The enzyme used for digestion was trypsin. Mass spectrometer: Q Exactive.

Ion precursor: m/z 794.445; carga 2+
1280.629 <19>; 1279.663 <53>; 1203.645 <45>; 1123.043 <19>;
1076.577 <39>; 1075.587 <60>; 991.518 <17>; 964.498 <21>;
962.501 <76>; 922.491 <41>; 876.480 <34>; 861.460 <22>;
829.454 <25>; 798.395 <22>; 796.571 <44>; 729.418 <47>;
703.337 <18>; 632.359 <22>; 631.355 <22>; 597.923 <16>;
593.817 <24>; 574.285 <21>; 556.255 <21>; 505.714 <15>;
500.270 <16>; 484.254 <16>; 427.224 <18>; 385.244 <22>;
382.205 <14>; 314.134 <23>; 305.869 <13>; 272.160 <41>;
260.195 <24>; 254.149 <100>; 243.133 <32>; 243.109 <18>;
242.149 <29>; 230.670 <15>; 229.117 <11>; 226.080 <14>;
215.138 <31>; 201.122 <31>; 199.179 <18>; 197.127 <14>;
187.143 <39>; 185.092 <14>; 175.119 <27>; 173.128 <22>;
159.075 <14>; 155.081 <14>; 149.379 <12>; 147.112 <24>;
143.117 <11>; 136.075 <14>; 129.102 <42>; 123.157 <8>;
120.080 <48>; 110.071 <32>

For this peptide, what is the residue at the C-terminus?
K = lysine.

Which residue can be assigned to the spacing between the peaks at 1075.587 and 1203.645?
The separation is 128.058, consistent with glutamine (Q) at residue mass 128.059.

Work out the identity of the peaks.
147.112 (y1+ +K); 260.195 (y2+ +L); 861.460 (y7+); 962.501 (y8+ +T); 1075.587 (y9+ +L); 1203.645 (y10+ +Q); 159.075 (b2+ +AS); 272.160 (b3+ +L); 385.244 (b4+ +L); 129.102 (y1-H2O+); 500.270 (y4-H2O+); 593.817 (y10-NH3++); 254.149 (b3-H2O+)

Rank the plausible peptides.
ASLLQLTTELEELK (confidence 0.99)

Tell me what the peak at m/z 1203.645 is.
The peak at m/z 1203.645 comes from y10+, that is, the last 10 residues (QLTTELEELK), charge 1+.